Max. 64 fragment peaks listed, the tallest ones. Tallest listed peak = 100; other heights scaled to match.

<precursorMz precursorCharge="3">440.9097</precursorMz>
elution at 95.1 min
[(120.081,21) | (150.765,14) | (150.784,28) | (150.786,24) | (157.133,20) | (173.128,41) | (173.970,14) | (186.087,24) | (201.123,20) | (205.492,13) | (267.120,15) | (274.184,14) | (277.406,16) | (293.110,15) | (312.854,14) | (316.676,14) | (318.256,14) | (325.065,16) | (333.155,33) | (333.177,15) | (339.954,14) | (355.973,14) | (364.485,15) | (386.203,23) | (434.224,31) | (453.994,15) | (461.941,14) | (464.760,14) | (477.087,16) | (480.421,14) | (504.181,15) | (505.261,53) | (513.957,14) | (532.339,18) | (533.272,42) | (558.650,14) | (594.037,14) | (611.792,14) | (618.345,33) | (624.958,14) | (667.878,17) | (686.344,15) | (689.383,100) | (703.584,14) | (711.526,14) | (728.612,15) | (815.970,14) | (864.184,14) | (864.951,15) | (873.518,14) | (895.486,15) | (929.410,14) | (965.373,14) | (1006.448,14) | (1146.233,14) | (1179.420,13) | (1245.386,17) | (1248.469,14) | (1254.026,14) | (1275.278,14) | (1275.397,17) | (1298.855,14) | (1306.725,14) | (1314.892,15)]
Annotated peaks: {"y3": 333.18, "y4": 434.22, "y5": 505.26, "y6": 618.35, "y7": 689.38, "b2": 201.12, "b4": 386.20, "b5": 533.27, "b7-NH3": 686.34, "a2": 173.13, "internal ANF": 333.16, "immonium F": 120.08}
First choice: TVANFVALATGEK, probability 99%
Precursor mass error: -0.9 ppm
Intensity explained: 35%
Bond coverage: 8 of 12
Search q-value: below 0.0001
Precursor neutral mass: 1319.707 Da
Order taken from the database: T1-V2, A3-N4, G11-K13

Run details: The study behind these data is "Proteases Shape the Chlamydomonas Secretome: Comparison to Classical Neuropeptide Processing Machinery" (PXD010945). Species: Chlamydomonas reinhardtii. The sample: material: soluble secretome of mating gametes; extract: SDS-PAGE gel slice, tryptic digest. Protease: trypsin. Which instrument? Orbitrap Fusion.